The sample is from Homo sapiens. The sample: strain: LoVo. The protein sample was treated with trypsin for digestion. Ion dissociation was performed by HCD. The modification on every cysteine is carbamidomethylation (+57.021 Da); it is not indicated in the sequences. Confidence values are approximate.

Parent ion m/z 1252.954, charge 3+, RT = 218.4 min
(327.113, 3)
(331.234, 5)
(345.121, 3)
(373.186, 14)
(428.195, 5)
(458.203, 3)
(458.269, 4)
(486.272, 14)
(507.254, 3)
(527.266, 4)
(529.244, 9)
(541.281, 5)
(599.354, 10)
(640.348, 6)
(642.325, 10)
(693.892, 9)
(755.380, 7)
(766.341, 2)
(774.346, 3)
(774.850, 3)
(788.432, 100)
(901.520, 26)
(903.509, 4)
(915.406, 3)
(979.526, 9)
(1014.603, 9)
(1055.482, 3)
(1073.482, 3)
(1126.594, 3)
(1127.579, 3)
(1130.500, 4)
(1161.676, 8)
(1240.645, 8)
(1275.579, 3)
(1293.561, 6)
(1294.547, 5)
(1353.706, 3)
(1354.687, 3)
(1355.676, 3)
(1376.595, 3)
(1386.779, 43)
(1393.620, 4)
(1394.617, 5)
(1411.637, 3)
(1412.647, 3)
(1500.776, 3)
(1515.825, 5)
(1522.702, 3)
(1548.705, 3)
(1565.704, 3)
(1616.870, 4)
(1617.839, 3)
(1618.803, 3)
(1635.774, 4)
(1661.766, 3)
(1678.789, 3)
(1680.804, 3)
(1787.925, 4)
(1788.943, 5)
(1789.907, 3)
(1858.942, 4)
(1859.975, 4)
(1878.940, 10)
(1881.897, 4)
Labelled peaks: {"y3 +AIK": 331.234, "y7": 788.432, "y8 +I": 901.520, "y9 +I": 1014.603, "y10 +F": 1161.676, "y12 +PQ": 1386.779, "y12++": 693.892, "y13 +E": 1515.825, "y14 +T": 1616.870, "y16 +GN": 1787.925, "b5": 541.281, "b6 +V": 640.348, "b7 +D": 755.380, "b8 +C": 915.406, "b10 +GT": 1073.482, "b11 +G": 1130.500, "b12 +Y": 1293.561, "b13 +T": 1394.617, "b14 +K[Carbamyl]": 1565.704, "b15 +L": 1678.789, "b13-H2O": 1376.595, "b14-H2O++": 774.346, "b14-NH3++": 774.850, "b15-NH3": 1661.766, "int(PSC-H2O)": 327.113, "int(PSC)": 345.121, "int(PQF)": 373.186, "int(PACV)": 428.195, "int(IPSC)": 458.203, "int(PQFI)": 486.272, "int(PACVV)": 527.266, "int(PSCIA)": 529.244, "int(PQFII)": 599.354, "int(PSCIAI)": 642.325, "y16 isotope": 1788.943}
Suggested sequence: LPACVVDCGTGYTK[Carbamyl]LGYAGNTEPQFIIPSCIAIK
Match probability: 0.99
PTMs: carbamylation on K14
Monoisotopic mass: 3755.8361 Da
Explained intensity: 76%
Cleavages seen: 19 of 33
Protein: Actin-related protein 3 (ACTR3, P61158)
Organism: Homo sapiens
Stretches of unproven order: L1-V5, G9-T10, G16-A18, G19-N20, P23-Q24, P28-I31, A32-K34